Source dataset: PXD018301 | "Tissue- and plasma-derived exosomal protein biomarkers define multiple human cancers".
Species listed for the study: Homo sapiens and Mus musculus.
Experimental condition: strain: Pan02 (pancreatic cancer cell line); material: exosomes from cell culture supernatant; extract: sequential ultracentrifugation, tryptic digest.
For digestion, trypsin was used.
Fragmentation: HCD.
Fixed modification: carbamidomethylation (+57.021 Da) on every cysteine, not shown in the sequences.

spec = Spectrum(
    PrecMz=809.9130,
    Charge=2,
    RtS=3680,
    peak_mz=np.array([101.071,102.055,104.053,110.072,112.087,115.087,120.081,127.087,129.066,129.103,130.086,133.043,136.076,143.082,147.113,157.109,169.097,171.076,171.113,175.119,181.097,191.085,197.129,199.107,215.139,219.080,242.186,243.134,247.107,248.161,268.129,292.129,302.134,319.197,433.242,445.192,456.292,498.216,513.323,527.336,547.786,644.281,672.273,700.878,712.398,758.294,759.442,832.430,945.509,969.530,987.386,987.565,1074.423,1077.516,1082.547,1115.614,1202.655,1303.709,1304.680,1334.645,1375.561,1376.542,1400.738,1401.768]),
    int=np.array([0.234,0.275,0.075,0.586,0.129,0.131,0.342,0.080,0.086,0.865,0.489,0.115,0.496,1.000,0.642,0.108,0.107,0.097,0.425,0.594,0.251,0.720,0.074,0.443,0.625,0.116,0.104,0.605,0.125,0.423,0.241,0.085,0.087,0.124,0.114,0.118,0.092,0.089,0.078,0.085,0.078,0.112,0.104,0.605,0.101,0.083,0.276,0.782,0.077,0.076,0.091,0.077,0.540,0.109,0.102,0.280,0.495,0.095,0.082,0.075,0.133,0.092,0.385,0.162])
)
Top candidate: SMPTSGALDRVANATK [secure]
Mass error: -1.9 ppm | Explained intensity: 36% | Cleavages seen: 10 of 15 | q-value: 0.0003 | From protein: Phosphoglucomutase-1 (Pgm1, Q9D0F9) | Protein's organism: Mus musculus | Residues the ladder does not order: S1-M2, G6-A7, L8-D9, R10-A12
Peak labels: [(104.053, "immonium M"), (112.087, "immonium R-NH3"), (129.103, "y1-H2O"), (130.086, "y1-NH3"), (147.113, "y1"), (191.085, "a2"), (219.080, "b2"), (248.161, "y2"), (319.197, "y3"), (433.242, "y4"), (700.878, "y14++"), (759.442, "y7"), (969.530, "y9-H2O"), (987.565, "y9"), (1115.614, "y11"), (1202.655, "y12"), (1303.709, "y13"), (1400.738, "y14")]